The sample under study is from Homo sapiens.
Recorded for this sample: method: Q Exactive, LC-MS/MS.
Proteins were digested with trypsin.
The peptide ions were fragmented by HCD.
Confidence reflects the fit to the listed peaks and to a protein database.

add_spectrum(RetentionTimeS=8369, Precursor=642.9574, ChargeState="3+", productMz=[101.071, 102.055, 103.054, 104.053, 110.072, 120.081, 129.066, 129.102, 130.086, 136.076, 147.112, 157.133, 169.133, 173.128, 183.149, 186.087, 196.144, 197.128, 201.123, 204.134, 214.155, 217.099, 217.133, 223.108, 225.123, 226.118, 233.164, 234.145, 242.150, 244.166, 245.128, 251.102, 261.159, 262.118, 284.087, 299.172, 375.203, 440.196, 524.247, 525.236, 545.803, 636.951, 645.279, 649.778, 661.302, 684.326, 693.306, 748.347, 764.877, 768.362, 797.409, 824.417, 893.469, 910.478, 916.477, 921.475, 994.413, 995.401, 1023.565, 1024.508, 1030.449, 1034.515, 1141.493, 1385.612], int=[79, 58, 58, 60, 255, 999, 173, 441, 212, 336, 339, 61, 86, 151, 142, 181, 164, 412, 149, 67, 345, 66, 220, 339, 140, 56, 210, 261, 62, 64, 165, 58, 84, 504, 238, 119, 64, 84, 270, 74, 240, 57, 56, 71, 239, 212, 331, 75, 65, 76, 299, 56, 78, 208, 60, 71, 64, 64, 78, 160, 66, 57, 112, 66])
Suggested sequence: QLGQDPFFDMHMM(ox)VSK [low] / QLGQDPFFDMHM(ox)MVSK [low]
Positional isomers that this scan does not fully resolve.
Measured neutral mass: 1925.850 Da
Fragment matches, taking the likeliest candidate:
101.071 → a1
104.053 → imm M
110.072 → imm H
120.081 → imm F
129.102 → y1-H2O
130.086 → y1-NH3
147.112 → y1
214.155 → a2
225.123 → b2-NH3
234.145 → y2
242.150 → b2
299.172 → b3
440.196 → y7++
524.247 → b5-H2O
525.236 → b5-NH3
636.951 → parent-H2O+++
649.778 → b11-H2O++
661.302 → y11-CH4SO++
693.306 → y11++
748.347 → y6
768.362 → b7-H2O
994.413 → y8
1030.449 → b9-H2O
1141.493 → y9
1385.612 → y11